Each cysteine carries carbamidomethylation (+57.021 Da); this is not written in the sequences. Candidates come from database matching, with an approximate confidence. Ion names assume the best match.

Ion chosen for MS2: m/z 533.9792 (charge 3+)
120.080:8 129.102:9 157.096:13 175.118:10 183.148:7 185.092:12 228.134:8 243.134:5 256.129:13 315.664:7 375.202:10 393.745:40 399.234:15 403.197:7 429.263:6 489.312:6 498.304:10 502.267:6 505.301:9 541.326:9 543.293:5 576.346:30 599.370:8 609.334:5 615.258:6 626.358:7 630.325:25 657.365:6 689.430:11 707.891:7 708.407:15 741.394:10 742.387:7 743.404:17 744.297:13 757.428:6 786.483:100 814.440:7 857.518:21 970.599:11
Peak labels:
175.118 → y1 +R
489.312 → y4 +SKV
576.346 → y5 +S
689.430 → y6 +L
786.483 → y7 +P
393.745 → y7++
857.518 → y8 +A
429.263 → y8++
970.599 → y9 +L
599.370 → y11++ +VQ
185.092 → b2 +SP
256.129 → b3 +A
403.197 → b4 +F
502.267 → b5 +V
630.325 → b6 +Q
743.404 → b7 +L
814.440 → b8 +A
541.326 → y10-NH3++
157.096 → a2
228.134 → a3
375.202 → a4
543.293 → int(PAFVQ)
120.080 → immonium F
Leading candidate: SPAFVQLAPLSSKVR
ID confidence: confident
Other candidates: nothing close
PTMs: none | Chemical formula: C73H122N20O20 | Theoretical neutral mass: 1598.9144 Da | Explained intensity: 73% | Bond coverage: 11 of 14 | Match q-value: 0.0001 | Protein's organism: Homo sapiens | Neutral mass: 1598.916 Da

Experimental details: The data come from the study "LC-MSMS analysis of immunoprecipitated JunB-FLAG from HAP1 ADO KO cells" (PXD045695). The specimen is from Homo sapiens. The sample: strain: HAP1; material: cells; genotype: ADO knockout, transfected with JUNB-FLAG plasmid; health: chronic myelogenous leukemia derived cell line; treatment: non-targeting control siRNA; dose: 25 nM siRNA; medium: IMDM; extract: JUNB-FLAG immunoprecipitation (Flag-Trap), Arg-C digest. Tandem mass spectra were obtained on Orbitrap Eclipse by means of HCD fragmentation.